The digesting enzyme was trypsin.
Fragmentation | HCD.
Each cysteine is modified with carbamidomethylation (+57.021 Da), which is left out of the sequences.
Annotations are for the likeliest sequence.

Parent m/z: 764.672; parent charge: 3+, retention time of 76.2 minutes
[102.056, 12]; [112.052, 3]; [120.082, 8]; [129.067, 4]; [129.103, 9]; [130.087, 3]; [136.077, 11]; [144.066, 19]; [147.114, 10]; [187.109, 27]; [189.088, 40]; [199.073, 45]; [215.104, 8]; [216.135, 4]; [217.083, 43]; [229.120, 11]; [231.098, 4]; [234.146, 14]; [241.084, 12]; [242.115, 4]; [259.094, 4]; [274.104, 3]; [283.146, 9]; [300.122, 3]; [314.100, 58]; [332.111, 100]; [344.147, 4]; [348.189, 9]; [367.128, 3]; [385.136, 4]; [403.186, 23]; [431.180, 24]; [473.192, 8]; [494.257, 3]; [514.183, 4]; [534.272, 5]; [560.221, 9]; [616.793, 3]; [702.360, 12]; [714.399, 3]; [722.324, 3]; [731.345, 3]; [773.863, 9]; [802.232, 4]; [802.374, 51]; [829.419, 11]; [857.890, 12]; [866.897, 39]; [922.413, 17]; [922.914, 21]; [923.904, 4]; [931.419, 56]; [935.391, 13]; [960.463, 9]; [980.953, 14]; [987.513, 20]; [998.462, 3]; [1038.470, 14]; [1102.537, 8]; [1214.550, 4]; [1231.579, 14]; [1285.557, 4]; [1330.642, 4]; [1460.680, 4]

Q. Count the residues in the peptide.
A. 20 residues in total.

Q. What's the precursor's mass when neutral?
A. 2290.994 Da, i.e. (m/z − 1.00728) × 3.

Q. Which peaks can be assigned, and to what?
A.
* 147.114 = y1 +K
* 234.146 = y2 +S
* 348.189 = y3 +N
* 534.272 = y4 +W
* 702.360 = y6 +PA
* 987.513 = y8 +ER
* 494.257 = y8++
* 1102.537 = y9 +D
* 1231.579 = y10 +E
* 1330.642 = y11 +V
* 773.863 = y13++ +SE
* 802.374 = y14++ +G
* 866.897 = y15++ +E
* 931.419 = y16++ +E
* 980.953 = y17++ +V
* 1038.470 = y18++ +D
* 217.083 = b2 +DT
* 332.111 = b3 +D
* 431.180 = b4 +V
* 560.221 = b5 +E
* 129.103 = y1-H2O
* 130.087 = y1-NH3
* 216.135 = y2-H2O
* 1214.550 = y10-NH3
* 857.890 = y15-H2O++
* 922.413 = y16-H2O++
* 922.914 = y16-NH3++
* 199.073 = b2-H2O
* 314.100 = b3-H2O
* 189.088 = a2
* 403.186 = a4
* 187.109 = int. DV-CO
* 215.104 = int. DV
* 229.120 = int. VE
* 231.098 = int. EE-CO
* 241.084 = int. EE-H2O
* 259.094 = int. EE
* 274.104 = int. EGS
* 344.147 = int. DVE
* 473.192 = int. DVEE
* 102.056 = imm E

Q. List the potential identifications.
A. DTDVEEGSEVEDERPAWNSK (99%)